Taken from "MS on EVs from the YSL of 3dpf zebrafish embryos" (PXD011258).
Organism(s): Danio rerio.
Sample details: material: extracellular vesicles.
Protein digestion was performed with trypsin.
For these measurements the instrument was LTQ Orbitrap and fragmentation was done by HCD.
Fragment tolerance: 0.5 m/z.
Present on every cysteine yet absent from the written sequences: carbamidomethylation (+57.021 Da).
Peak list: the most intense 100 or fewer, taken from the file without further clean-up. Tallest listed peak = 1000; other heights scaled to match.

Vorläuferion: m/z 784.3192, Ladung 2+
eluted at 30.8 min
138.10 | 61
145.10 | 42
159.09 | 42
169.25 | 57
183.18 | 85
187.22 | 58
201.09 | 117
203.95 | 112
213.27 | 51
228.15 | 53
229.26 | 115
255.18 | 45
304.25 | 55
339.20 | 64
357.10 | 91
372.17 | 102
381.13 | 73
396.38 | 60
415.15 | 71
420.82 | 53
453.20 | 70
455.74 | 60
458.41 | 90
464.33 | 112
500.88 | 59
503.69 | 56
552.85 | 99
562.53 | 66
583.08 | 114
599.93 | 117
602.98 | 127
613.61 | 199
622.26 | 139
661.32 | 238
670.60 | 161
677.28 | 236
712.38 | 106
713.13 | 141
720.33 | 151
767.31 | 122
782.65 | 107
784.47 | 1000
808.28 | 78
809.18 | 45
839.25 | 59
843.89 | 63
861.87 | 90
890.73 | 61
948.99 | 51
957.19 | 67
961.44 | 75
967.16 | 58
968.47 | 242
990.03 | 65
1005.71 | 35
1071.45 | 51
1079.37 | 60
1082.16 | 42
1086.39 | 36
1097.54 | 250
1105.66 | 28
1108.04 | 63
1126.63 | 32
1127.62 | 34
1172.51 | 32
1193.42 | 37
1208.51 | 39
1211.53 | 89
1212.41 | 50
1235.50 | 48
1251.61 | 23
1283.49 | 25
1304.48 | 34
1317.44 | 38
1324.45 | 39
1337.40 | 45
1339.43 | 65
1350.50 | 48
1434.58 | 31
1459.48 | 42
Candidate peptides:
#1 EVQNECMNVCER	0.99
PTMs: only the fixed ones; Chemical formula: C59H98N20O24S3; Mass error: +0.9 ppm; Organism: Danio rerio; Termini: one end was not made by the enzyme; Order not shown by the fragments: E1-V2, N8-V9, E11-R12
Fragment matches:
1097.54 → y8
968.47 → y7
677.28 → y5
670.60 → y10²⁺
201.09 → a2
229.26 → b2
464.33 → y3
357.10 → b3
1211.53 → y9
808.28 → y6
453.20 → b4-H2O
1339.43 → y10
339.20 → b3-H2O
304.25 → y2
1212.41 → y9 iso1
809.18 → y6 iso1
1086.39 → b9-H2O